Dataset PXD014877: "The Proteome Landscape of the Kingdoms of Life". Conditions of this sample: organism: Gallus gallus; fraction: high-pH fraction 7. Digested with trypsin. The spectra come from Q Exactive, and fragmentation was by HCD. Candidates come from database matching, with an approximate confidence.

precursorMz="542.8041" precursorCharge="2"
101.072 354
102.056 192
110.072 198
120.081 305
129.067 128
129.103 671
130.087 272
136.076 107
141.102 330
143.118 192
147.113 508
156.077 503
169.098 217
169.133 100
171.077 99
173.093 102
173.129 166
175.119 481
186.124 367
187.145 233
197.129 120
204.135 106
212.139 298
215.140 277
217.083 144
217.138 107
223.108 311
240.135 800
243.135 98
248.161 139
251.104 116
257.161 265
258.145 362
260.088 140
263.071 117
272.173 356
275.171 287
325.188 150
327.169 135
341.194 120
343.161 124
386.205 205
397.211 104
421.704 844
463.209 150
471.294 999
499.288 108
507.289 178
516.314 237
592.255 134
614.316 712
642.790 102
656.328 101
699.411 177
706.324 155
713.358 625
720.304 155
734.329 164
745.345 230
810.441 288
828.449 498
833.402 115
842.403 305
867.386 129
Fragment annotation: y1 +K 147.113, y2 +Q 275.171, y4 +PV 471.294, y6 +LD 699.411, y7 +E 828.449, y8^2 +K(+57.02) 507.289, b2 +AK(+57.02) 257.161, b3 +E 386.205, b4 +L 499.288, b5 +D 614.316, b7 +PV 810.441, y1-H2O 129.103, y1-NH3 130.087, y2-NH3 258.145, b2-NH3 240.135, b7-NH3^2 397.211, internal PVQ 325.188, immonium Q 101.072, immonium E 102.056
Interpretation: AK(+57.02)ELDPVQK - favoured, 70%
Observed mass: 1083.594 Da